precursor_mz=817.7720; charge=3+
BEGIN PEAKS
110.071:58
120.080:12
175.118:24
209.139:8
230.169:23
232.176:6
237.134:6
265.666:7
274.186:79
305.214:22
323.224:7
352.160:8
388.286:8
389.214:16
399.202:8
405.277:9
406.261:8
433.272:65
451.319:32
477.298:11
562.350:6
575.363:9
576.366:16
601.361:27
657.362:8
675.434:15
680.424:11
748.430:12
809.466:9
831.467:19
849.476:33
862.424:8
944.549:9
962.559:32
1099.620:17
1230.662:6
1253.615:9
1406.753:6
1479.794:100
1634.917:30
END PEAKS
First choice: [+304.2071]-QPAFTIHVDEAEETQK[+304.2071] (prob. 99%)
PTMs: a TMTpro tag on the N-terminus and a TMTpro tag on K16; Calculated mass: 2450.2938 Da; Error: +0.1 ppm; Explained intensity: 52%; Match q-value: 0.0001; Neutral mass: 2450.294 Da
Fragment ions:
BEGIN PEAKS
110.071:58 = imm H
120.080:12 = imm F
175.118:24 = ?
209.139:8 = HV-CO internal
230.169:23 = ?
232.176:6 = ?
237.134:6 = HV internal
265.666:7 = ?
274.186:79 = ?
305.214:22 = whole tag
323.224:7 = ?
352.160:8 = HVD internal
388.286:8 = ?
389.214:16 = ?
399.202:8 = ?
405.277:9 = a1
406.261:8 = ?
433.272:65 = b1
451.319:32 = y1
477.298:11 = ?
562.350:6 = y2-NH3
575.363:9 = ?
576.366:16 = ?
601.361:27 = b3
657.362:8 = b9++
675.434:15 = ?
680.424:11 = y3
748.430:12 = b4
809.466:9 = y4
831.467:19 = b5-H2O
849.476:33 = b5
862.424:8 = ?
944.549:9 = b6-H2O
962.559:32 = b6
1099.620:17 = b7
1230.662:6 = ?
1253.615:9 = y8
1406.753:6 = ?
1479.794:100 = ?
1634.917:30 = ?
END PEAKS
Probably mixed in: [+304.2071]-TAVVVGTVTDDVR/2 at m/z 818.47, with 175.118 -> y1; 274.186 -> y2; 389.214 -> y3; 477.298 -> b2; 576.366 -> b3; 675.434 -> b4; 862.424 -> y8; 1230.662 -> y12

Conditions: The material is from Mus musculus. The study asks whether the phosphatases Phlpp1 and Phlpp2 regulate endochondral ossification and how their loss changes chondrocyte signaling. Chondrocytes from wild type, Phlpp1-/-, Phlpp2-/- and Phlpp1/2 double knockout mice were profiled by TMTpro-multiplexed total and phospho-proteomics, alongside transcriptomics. Experimental condition: material: chondrocytes; extract: total protein (unenriched); fraction: 11. Digestion of the proteins employed trypsin. The experiment used Orbitrap Fusion Lumos as its mass spectrometer.